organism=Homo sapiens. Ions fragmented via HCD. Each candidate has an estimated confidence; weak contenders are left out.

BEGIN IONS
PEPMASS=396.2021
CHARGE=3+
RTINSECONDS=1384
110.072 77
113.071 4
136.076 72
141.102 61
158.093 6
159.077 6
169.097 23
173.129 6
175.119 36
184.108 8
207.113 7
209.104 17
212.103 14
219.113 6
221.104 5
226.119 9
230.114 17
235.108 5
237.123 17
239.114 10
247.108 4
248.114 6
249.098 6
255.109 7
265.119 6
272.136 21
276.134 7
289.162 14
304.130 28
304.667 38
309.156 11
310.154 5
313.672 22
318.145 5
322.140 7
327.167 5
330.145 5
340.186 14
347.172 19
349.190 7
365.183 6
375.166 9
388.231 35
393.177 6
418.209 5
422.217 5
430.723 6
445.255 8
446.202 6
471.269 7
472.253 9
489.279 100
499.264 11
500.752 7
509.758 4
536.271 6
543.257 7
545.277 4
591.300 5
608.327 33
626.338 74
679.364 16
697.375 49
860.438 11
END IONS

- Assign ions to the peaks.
  175.119 = y1; 289.162 = y2; 388.231 = y3; 489.279 = y4; 626.338 = y5; 313.672 = y5++; 697.375 = y6; 349.190 = y6++; 860.438 = y7; 430.723 = y7++; 509.758 = y9++; 545.277 = y10++; 169.097 = b2; 226.119 = b3; 327.167 = b4; 158.093 = y1-NH3; 272.136 = y2-NH3; 471.269 = y4-H2O; 472.253 = y4-NH3; 608.327 = y5-H2O; 304.667 = y5-H2O++; 679.364 = y6-H2O; 340.186 = y6-H2O++; 500.752 = y9-H2O++; 536.271 = y10-H2O++; 309.156 = b4-H2O; 543.257 = b6-H2O; 141.102 = a2; 159.077 = int GT; 207.113 = int YA-CO; 209.104 = int AH; 212.103 = int AGT-H2O; 221.104 = int HT-H2O; 230.114 = int AGT; 235.108 = int YA; 237.123 = int TY-CO; 239.114 = int HT; 247.108 = int TY-H2O; 265.119 = int TY; 304.130 = int GTY-H2O; 310.154 = int AHT; 322.140 = int GTY; 393.177 = int AGTY; 110.072 = immonium H; 136.076 = immonium Y

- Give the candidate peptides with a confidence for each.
  1) PAGTYAHTVNR: 99%

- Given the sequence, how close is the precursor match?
  Taking 396.2036 as the calculated m/z, the error equals -3.9 ppm.

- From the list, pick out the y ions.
  y1, y2, y3, y4, y5, y6, y7, y9 and y10.